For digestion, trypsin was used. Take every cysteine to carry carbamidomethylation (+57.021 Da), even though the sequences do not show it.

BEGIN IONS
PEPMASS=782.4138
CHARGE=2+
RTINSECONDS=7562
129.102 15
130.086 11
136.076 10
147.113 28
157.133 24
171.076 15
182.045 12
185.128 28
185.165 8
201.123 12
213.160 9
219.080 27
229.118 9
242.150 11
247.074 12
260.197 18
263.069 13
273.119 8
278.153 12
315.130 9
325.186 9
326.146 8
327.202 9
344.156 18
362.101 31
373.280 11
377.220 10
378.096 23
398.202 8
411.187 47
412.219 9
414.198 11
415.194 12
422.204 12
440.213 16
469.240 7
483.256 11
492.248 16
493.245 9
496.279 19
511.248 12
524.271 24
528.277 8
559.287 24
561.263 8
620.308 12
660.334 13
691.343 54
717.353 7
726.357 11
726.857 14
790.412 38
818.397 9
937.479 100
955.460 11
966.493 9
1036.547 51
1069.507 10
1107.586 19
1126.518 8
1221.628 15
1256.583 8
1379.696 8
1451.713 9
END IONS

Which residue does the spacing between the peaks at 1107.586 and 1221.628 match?
The gap equals 114.042 and corresponds to asparagine (N), which has a residue mass of 114.043.

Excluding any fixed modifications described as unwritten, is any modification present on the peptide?
The answer is no.

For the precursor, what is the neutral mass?
Computed: 1562.813 Da. Method: (m/z − 1.00728) × 2.

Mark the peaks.
- 147.113: y1 +K
- 278.153: y2 +M
- 377.220: y3 +V
- 492.248: y4 +D
- 620.308: y5 +Q
- 691.343: y6 +A
- 790.412: y7 +V
- 937.479: y8 +F
- 469.240: y8(2+)
- 1036.547: y9 +V
- 1107.586: y10 +A
- 1221.628: y11 +N
- 1379.696: y13 +GT
- 185.128: b2 +LA
- 242.150: b3 +G
- 528.277: b6 +TNA
- 129.102: y1-18
- 130.086: y1-17
- 717.353: y14-17(2+)
- 325.186: b4-18
- 440.213: b5-17
- 511.248: b6-17
- 157.133: a2
- 273.119: int(GTN)
- 315.130: int(AQD)
- 344.156: int(AGTN)
- 414.198: int(VAQD)

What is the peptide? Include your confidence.
1. LAGTNAVFVAQDVMK: 0.99